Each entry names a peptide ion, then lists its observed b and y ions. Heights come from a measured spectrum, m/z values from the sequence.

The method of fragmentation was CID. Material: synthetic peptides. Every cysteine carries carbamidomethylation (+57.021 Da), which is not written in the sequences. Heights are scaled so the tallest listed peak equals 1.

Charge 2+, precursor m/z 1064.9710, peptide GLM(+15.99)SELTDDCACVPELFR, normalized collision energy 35
318.148:0.001 = b3;322.187:0.012 = y2;405.180:0.003 = b4;435.271:0.050 = y3;534.223:0.015 = b5;564.314:0.007 = y4;576.270:0.004 = y9²⁺;647.307:0.027 = b6;661.367:1.000 = y5;691.297:0.005 = y11²⁺;
741.821:0.001 = y12²⁺;748.355:0.024 = b7;760.435:0.154 = y6;798.363:0.003 = y13²⁺;863.382:0.031 = b8;906.401:0.008 = y15²⁺;920.466:0.146 = y7;978.408:0.025 = b9;979.918:0.027 = y16²⁺;991.503:0.070 = y8;
1036.460:0.013 = y17²⁺;1138.439:0.027 = b10;1151.534:0.064 = y9;1209.476:0.058 = b11;1266.561:0.070 = y10;1369.507:0.077 = b12;1381.588:0.094 = y11;1468.575:0.499 = b13;1482.635:0.114 = y12;1565.628:0.004 = b14;
1595.719:0.059 = y13;1694.671:0.025 = b15;1724.762:0.008 = y14;1807.755:0.030 = b16;1811.794:0.018 = y15;1954.823:0.035 = b17

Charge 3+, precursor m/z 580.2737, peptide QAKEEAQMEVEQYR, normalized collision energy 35
169.595:0.002 = y2²⁺;175.119:0.047 = y1;200.103:0.043 = b2;229.124:0.029 = b4²⁺;298.145:0.033 = y4²⁺;328.198:0.033 = b3;329.164:0.027 = b6²⁺;338.182:0.292 = y2;347.680:0.119 = y5²⁺;393.193:0.201 = b7²⁺;
412.201:0.047 = y6²⁺;457.241:0.014 = b4;458.713:0.273 = b8²⁺;466.241:0.312 = y3;477.721:0.283 = y7²⁺;523.235:0.533 = b9²⁺;541.750:0.098 = y8²⁺;572.769:0.364 = b10²⁺;577.269:0.011 = y9²⁺;586.283:0.021 = b5;
595.283:1.000 = y4;637.290:0.234 = b11²⁺;657.320:0.082 = b6;694.352:0.914 = y5;701.319:0.214 = b12²⁺;706.312:0.012 = y11²⁺;770.359:0.093 = y12²⁺;782.851:0.130 = b13²⁺;785.379:0.170 = b7;823.394:0.507 = y6;
916.419:0.068 = b8;954.435:0.299 = y7;1045.462:0.058 = b9;1082.494:0.002 = y8;1144.530:0.009 = b10;1153.531:0.001 = y9;1273.573:0.004 = b11

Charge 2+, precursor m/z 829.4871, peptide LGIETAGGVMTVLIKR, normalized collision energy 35
284.197:0.023 = b3;303.214:0.056 = y2;413.239:0.038 = b4;416.298:0.089 = y3;480.307:0.006 = y8²⁺;514.287:0.026 = b5;529.382:0.178 = y4;537.329:0.032 = y10²⁺;572.847:0.019 = y11²⁺;585.324:0.053 = b6;
623.371:0.171 = y12²⁺;628.450:0.105 = y5;642.346:0.021 = b7;687.892:0.260 = y13²⁺;699.367:0.026 = b8;729.498:0.212 = y6;742.431:0.007 = b15²⁺;744.434:0.138 = y14²⁺;772.945:0.069 = y15²⁺;798.436:0.082 = b9;
860.539:0.541 = y7;929.476:0.026 = b10;959.607:0.165 = y8;1016.628:0.378 = y9;1030.524:0.019 = b11;1073.650:1.000 = y10;1129.592:0.021 = b12;1144.687:0.469 = y11;1242.676:0.021 = b13;1245.735:0.301 = y12;
1355.760:0.018 = b14;1374.777:0.068 = y13;1483.855:0.011 = b15;1487.861:0.002 = y14;1544.883:0.001 = y15

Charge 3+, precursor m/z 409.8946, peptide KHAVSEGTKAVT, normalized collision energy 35
110.071:0.001 = imm(H);120.066:0.070 = y1;133.584:0.001 = b2²⁺;169.103:0.003 = b3²⁺;218.637:0.042 = b4²⁺;219.134:0.042 = y2;260.160:0.029 = y5²⁺;262.153:0.043 = b5²⁺;266.161:0.043 = b2;288.671:0.027 = y6²⁺;
290.171:0.009 = y3;326.674:0.171 = b6²⁺;337.198:0.062 = b3;353.193:0.017 = y7²⁺;355.185:0.194 = b7²⁺;396.709:0.096 = y8²⁺;418.266:0.055 = y4;436.267:0.190 = b4;446.243:0.017 = y9²⁺;469.756:0.056 = b9²⁺;
481.761:0.043 = y10²⁺;505.275:0.146 = b10²⁺;519.314:0.096 = y5;523.299:0.079 = b5;550.291:0.033 = y11²⁺;554.809:1.000 = b11²⁺;576.335:0.325 = y6;652.341:0.060 = b6;705.378:0.034 = y7;709.363:0.009 = b7;
792.410:0.032 = y8;810.410:0.020 = b8;891.478:0.001 = y9;938.505:0.004 = b9;962.515:0.002 = y10;1009.543:0.001 = b10